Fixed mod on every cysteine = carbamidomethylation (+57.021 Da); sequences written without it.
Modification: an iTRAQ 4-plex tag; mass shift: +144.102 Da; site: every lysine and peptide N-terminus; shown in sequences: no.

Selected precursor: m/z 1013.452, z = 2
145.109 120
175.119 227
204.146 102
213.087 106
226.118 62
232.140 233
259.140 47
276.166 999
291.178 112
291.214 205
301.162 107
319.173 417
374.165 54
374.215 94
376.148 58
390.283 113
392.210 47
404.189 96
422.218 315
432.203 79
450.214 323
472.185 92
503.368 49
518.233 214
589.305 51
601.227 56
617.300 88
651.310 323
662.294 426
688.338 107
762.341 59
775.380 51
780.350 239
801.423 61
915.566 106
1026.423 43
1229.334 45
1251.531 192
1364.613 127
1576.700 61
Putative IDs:
1. SSMPDLPGAMDEPYDTR 0.99
Modified residues: only the fixed ones
Cleavages seen: 10 of 16
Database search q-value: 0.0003
Protein match: Kynurenine--oxoglutarate transaminase 1 (Kyat1, Q8BTY1)
Protein positions: 349-365
Precursor neutral mass: 2024.889 Da
Residues the ladder does not order: P4-D5, P7-A9, M10-D11, P13-D15
Peak labels:
145.109 120 whole tag
175.119 227 y1
204.146 102 a1
213.087 106 int(PD)
226.118 62 int(PGA)
232.140 233 b1
259.140 47 y2-NH3
276.166 999 y2
291.178 112 a2
291.214 205 ?
301.162 107 b2-H2O
319.173 417 b2
374.165 54 y3-NH3
374.215 94 ?
376.148 58 int(PYD)
390.283 113 ?
392.210 47 ?
404.189 96 ?
422.218 315 a3
432.203 79 b3-H2O
450.214 323 b3
472.185 92 int(PGAMD)
503.368 49 ?
518.233 214 ?
589.305 51 ?
601.227 56 int(PGAMDE)
617.300 88 ?
651.310 323 y5
662.294 426 b5
688.338 107 ?
762.341 59 y6-H2O
775.380 51 b6
780.350 239 y6
801.423 61 ?
915.566 106 ?
1026.423 43 y8
1229.334 45 ?
1251.531 192 y11
1364.613 127 y12
1576.700 61 y14

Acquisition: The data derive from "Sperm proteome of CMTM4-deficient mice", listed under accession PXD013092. Sample from Mus musculus. Sample conditions: material: sperm; itraq mix: Cmtm4 knockout and wild type. Cleavage enzyme: trypsin. These spectra were measured on Q Exactive.